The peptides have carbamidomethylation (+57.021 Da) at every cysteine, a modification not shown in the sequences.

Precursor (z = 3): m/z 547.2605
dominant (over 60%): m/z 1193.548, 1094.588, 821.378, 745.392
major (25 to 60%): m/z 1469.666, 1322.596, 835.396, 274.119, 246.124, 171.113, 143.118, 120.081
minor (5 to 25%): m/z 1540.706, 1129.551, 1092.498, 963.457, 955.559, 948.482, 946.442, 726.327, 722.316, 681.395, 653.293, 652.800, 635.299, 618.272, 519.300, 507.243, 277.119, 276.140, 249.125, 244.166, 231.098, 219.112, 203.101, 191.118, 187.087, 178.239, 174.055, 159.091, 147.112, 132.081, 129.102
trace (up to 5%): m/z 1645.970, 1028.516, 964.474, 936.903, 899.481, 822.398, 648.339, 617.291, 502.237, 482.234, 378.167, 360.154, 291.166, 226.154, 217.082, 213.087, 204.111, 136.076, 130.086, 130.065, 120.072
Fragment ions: 147.112 y1, 244.166 y2, 519.300 y4, 648.339 y5, 745.392 y6, 963.457 y7, 482.234 y7^2, 1092.498 y8, 1193.548 y9, 1322.596 y10, 1469.666 y11, 1540.706 y12, 171.113 b2, 129.102 y1-H2O, 130.086 y1-NH3, 226.154 y2-H2O, 681.395 y6-CH4SO, 946.442 y7-NH3, 1129.551 y9-CH4SO, 652.800 y10-H2O^2, 653.293 y10-NH3^2, 726.327 y11-H2O^2, 143.118 a2, 191.118 internal AF-CO, 203.101 internal ET-CO, 213.087 internal ET-H2O, 219.112 internal AF, 231.098 internal ET, 249.125 internal FE-CO, 276.140 internal M(ox)K, 277.119 internal FE, 360.154 internal FET-H2O, 378.167 internal FET, 502.237 internal PEM(ox)K, 120.081 imm(F), 159.091 imm(W)
Peptide call: VAFETEW(diox)PEM(ox)KPK
Est. probability: 90%
PTMs: dioxidation on W7 and oxidation on M10 | Precursor mass error: -0.2 ppm | Intensity explained: 60% | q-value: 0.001 | Order taken from the database: M10-K11

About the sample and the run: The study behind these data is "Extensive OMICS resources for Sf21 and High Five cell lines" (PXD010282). Organisms in this study: Spodoptera frugiperda and Trichoplusia ni. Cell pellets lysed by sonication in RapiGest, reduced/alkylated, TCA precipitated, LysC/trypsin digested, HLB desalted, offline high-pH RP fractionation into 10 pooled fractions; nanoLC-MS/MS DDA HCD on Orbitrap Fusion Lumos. The sample: strain: High Five; material: cells; extract: tryptic peptides, high pH reversed-phase prefractionated; method: MaxQuant Andromeda peak list, HCD FTMS. Protein digestion was performed with trypsin. Fragment peaks have been charge-reduced to 1+ wherever their charge could be determined.